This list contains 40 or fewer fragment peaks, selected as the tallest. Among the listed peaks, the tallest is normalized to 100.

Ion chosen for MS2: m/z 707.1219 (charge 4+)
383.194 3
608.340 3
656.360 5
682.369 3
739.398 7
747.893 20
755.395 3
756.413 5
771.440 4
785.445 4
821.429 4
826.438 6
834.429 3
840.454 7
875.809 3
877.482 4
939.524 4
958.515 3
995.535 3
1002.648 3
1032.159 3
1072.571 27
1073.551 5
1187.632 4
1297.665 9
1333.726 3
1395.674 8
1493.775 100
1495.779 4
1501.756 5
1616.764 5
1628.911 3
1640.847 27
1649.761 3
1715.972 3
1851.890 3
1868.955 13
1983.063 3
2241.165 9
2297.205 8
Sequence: EATVKPFAIDIFPVTNKDFRDFVR
How sure: 0.90
Next best: none found
Mods: none
Formula: C132H201N33O36
Bonds covered: 7 of 23
Protein's organism: Homo sapiens
Observed mass: 2824.458 Da
Order not fixed by the main ion series: E1-A2, T3-K5, P6-I9, P13-V14, T15-R24
Assignments:
383.194  b4-H2O
608.340  b6-H2O
755.395  b7-H2O
756.413  b14-NH3++
821.429  y6-H2O
826.438  b8-H2O
875.809  y22+++
877.482  y14++
939.524  b9-H2O
1072.571  b10
1297.665  y10
1493.775  y12
1640.847  y13
1868.955  y15
2297.205  y19

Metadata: The analysed material came from Homo sapiens. Sample details: material: esophageal biopsy. enzyme=trypsin. Instrument: timsTOF Pro 2.